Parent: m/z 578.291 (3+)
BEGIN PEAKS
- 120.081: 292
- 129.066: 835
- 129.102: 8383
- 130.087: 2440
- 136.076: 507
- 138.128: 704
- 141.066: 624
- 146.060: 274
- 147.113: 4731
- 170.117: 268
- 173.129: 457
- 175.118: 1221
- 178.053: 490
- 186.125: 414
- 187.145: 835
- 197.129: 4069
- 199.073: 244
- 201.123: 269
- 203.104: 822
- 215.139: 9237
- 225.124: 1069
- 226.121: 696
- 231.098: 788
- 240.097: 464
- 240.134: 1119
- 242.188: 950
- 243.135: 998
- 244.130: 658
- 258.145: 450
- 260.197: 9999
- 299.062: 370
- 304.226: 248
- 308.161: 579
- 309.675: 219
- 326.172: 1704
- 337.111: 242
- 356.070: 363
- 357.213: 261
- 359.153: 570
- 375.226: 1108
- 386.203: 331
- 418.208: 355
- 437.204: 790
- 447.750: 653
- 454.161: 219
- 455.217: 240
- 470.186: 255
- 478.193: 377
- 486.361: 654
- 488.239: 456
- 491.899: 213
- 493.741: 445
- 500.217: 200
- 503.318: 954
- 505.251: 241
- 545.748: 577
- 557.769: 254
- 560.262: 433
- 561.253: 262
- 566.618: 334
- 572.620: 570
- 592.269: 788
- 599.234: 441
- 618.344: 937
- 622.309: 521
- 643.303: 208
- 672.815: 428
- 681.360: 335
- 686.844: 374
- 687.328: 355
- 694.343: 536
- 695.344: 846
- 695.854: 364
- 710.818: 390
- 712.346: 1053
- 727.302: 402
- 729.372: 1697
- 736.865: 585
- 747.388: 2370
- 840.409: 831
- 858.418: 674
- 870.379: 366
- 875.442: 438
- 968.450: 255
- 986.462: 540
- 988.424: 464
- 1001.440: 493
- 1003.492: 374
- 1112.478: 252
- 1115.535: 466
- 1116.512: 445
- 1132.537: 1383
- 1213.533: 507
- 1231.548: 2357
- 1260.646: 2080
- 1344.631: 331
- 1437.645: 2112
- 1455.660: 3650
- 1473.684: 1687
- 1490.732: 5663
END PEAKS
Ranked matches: {"ELTEKEQQEDKDLK": 0.99}
Modified residues: none
Formula: C72H121N19O30
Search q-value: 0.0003
From protein: Serine--tRNA ligase, cytoplasmic (SES1, P07284)
Observed mass: 1731.851 Da
Order not shown by the fragments: E1-L2
Ions assigned:
- 147.113: y1
- 260.197: y2
- 375.226: y3
- 503.318: y4
- 618.344: y5
- 309.675: y5²⁺
- 747.388: y6
- 875.442: y7
- 1003.492: y8
- 1132.537: y9
- 1260.646: y10
- 695.344: y11²⁺
- 1490.732: y12
- 243.135: b2
- 858.418: b7
- 986.462: b8
- 493.741: b8²⁺
- 1115.535: b9
- 1473.684: b12
- 129.102: y1-H2O
- 130.087: y1-NH3
- 242.188: y2-H2O
- 357.213: y3-H2O
- 729.372: y6-H2O
- 557.769: y9-H2O²⁺
- 622.309: y10-NH3²⁺
- 686.844: y11-NH3²⁺
- 736.865: y12-H2O²⁺
- 225.124: b2-H2O
- 326.172: b3-H2O
- 455.217: b4-H2O
- 712.346: b6-H2O
- 840.409: b7-H2O
- 968.450: b8-H2O
- 1213.533: b10-NH3
- 1455.660: b12-H2O
- 215.139: a2
- 572.620: precursor-NH3³⁺
- 203.104: int. TE-CO
- 231.098: int. TE
- 240.134: int. EK-H2O
- 244.130: int. DK
- 258.145: int. EK
- 359.153: int. DKD
- 386.203: int. KEQ
- 488.239: int. TEKE

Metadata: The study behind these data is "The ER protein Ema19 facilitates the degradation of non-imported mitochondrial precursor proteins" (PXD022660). Species in the dataset: Chlamydomonas reinhardtii and Saccharomyces cerevisiae. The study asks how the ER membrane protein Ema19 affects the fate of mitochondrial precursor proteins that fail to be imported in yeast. Conditions of this sample: material: cell lysate; medium: full medium with 2% glucose; extract: GFP-Trap co-immunoprecipitation, on-bead tryptic digest. Proteins were cut into peptides with trypsin. Mass spectrometer: Q Exactive HF. Fragment peaks have been charge-reduced to 1+ wherever their charge could be determined.